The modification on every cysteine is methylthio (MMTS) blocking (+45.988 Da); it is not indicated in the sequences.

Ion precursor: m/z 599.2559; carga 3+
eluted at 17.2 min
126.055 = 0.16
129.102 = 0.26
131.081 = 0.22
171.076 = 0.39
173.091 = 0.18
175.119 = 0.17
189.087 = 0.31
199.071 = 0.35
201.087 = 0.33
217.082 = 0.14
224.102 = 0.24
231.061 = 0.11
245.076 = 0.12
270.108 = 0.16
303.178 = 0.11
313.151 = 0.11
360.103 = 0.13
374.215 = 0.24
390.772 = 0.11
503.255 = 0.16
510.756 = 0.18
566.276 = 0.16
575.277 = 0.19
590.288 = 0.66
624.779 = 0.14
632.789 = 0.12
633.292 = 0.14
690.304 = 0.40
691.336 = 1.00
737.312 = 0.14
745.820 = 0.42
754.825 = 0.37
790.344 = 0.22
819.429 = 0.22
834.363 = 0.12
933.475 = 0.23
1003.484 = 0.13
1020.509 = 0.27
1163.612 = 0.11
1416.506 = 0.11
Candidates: {"ESAEDDESNKTSEAQR": 0.99}
Precursor error: -2.5 ppm; Source protein: DEAD-box RNA helicase (AXG93_3310s1060, A0A176W0W1); Species: Marchantia polymorpha; Residues whose order the peaks leave open: E1-S2
Annotation: internal-AE-CO at 173.091, y1 at 175.119, a2 at 189.087, b2-H2O at 199.071, internal-AE at 201.087, b2 at 217.082, internal-DD at 231.061, internal-ED at 245.076, b3-H2O at 270.108, y2 at 303.178, internal-EDD at 360.103, y3 at 374.215, y4 at 503.255, y9^2 at 510.756, y10-H2O^2 at 566.276, y10^2 at 575.277, y5 at 590.288, y11^2 at 632.789, y11^2 iso1 at 633.292, y12^2 at 690.304, y6 at 691.336, y13-H2O^2 at 745.820, y13^2 at 754.825, y14^2 at 790.344, y7 at 819.429, y8 at 933.475, y9-NH3 at 1003.484, y9 at 1020.509

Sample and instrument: The sample was taken from Marchantia polymorpha. Digest: trypsin. Run on Orbitrap Exploris 480, fragmented with HCD.